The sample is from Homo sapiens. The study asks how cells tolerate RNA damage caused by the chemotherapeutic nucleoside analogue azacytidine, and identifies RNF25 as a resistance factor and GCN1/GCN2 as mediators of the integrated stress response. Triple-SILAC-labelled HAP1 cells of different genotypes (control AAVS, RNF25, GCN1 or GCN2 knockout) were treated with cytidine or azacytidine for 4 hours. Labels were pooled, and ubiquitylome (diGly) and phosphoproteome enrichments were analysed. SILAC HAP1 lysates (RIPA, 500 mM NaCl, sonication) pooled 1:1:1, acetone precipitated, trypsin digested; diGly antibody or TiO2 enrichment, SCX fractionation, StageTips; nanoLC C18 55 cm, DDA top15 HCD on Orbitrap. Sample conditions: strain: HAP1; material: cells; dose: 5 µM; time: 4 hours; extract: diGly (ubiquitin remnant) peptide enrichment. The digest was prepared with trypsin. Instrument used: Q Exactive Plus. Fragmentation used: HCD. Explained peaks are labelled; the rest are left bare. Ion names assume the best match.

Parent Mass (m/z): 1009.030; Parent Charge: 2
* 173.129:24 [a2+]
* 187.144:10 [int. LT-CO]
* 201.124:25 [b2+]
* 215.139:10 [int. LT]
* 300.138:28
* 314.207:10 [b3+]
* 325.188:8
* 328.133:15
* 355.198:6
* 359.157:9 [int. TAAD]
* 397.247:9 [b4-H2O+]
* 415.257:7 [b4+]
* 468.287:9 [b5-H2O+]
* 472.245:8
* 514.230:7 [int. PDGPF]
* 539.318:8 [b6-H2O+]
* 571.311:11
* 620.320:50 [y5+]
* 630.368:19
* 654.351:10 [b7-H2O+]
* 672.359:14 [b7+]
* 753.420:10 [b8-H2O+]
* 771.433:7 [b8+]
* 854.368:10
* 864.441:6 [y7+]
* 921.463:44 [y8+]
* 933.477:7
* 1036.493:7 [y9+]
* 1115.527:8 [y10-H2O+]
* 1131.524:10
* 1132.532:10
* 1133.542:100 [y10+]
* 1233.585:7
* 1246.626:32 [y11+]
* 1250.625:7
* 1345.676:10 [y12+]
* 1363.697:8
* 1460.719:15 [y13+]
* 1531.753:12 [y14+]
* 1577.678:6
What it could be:
* TVLTAADVLPDGPFPQDEK(+4.03) (secure)
Modified residues: a SILAC label on K19 | Chemical formula: C90H137[2H]4N21O31 | Monoisotopic mass: 2016.0353 Da | Intensity explained: 74% | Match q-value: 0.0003 | Source protein: Coiled-coil domain-containing protein 134 (CCDC134, Q9H6E4) | Taxon: Homo sapiens | Precursor neutral mass: 2016.045 Da